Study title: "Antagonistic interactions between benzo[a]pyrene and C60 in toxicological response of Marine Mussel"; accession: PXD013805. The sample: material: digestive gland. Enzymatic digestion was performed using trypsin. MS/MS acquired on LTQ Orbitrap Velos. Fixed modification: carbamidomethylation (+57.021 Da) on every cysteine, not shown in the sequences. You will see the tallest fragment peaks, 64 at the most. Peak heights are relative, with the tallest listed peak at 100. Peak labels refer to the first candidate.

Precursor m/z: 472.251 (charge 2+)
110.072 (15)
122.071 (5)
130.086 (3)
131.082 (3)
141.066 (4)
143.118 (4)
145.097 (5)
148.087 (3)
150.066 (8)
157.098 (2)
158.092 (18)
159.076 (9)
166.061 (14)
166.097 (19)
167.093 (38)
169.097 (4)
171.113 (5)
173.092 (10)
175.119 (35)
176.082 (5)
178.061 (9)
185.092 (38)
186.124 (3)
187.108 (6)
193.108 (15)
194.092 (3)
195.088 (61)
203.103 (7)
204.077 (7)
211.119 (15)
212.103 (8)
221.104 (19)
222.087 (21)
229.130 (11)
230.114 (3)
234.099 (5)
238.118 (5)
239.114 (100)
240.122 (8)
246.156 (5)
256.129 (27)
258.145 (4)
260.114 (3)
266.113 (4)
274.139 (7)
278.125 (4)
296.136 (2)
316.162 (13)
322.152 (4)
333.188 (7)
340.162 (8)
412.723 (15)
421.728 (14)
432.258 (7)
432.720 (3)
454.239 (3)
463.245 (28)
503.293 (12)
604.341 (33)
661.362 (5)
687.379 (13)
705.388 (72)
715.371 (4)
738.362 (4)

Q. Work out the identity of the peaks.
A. 110.072 -> imm. H | 131.082 -> SA-CO internal | 141.066 -> SA-H2O internal | 143.118 -> AV-CO internal | 145.097 -> TA-CO internal | 158.092 -> y1-NH3 | 159.076 -> SA internal | 169.097 -> VS-H2O internal | 171.113 -> AV internal | 173.092 -> TA internal | 175.119 -> y1 | 185.092 -> TT-H2O internal | 187.108 -> VS internal | 203.103 -> TT internal | 211.119 -> a2 | 212.103 -> b4-H2O²⁺ | 229.130 -> y2-NH3 | 239.114 -> b2 | 246.156 -> y2 | 256.129 -> TTA-H2O internal | 258.145 -> AVS internal | 274.139 -> TTA internal | 316.162 -> y3-NH3 | 322.152 -> b3-H2O | 333.188 -> y3 | 340.162 -> b3 | 412.723 -> y8-H2O²⁺ | 421.728 -> y8²⁺ | 432.258 -> y4 | 463.245 -> precursor-H2O²⁺ | 503.293 -> y5 | 604.341 -> y6 | 687.379 -> y7-H2O | 705.388 -> y7

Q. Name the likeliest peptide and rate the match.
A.
1) THTTAVSAR (confidence 99%)

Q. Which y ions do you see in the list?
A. y1, y2, y3, y4, y5, y6, y7 and y8.